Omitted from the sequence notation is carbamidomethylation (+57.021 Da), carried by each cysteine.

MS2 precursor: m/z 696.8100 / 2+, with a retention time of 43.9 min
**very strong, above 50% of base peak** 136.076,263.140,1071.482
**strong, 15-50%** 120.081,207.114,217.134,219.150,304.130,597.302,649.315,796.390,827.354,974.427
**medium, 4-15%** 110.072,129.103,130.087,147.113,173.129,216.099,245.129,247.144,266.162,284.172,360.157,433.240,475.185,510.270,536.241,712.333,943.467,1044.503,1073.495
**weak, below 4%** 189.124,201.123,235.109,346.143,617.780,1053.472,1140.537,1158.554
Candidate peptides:
* ASYPFDDSPEHK | very high
Formula: C62H85N15O22; Calculated mass: 1391.5994 Da; Mass error: +4.4 ppm; Bonds covered: 9 of 11; Source protein: Carboxypeptidase D (CPD, O75976); Taxon: Homo sapiens; Observed mass: 1391.605 Da; Stretches of unproven order: A1-S2, P9-E10
Ion assignments:
m/z 136.076: immonium Y
m/z 1071.482: y9
m/z 120.081: immonium F
m/z 827.354: y7
m/z 304.130: b3-18
m/z 974.427: y8
m/z 217.134: int. PF-28
m/z 597.302: y5
m/z 284.172: y2
m/z 536.241: y9^2+
m/z 360.157: int. PFD
m/z 475.185: int. PFDD
m/z 712.333: y6
m/z 510.270: y4
m/z 129.103: y1-18
m/z 245.129: int. PF
m/z 266.162: y2-18
m/z 110.072: immonium H
m/z 147.113: y1
m/z 130.087: y1-17
m/z 1053.472: y9-18
m/z 617.780: y10^2+

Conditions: The biological material was derived from Homo sapiens. Ion dissociation was performed by HCD.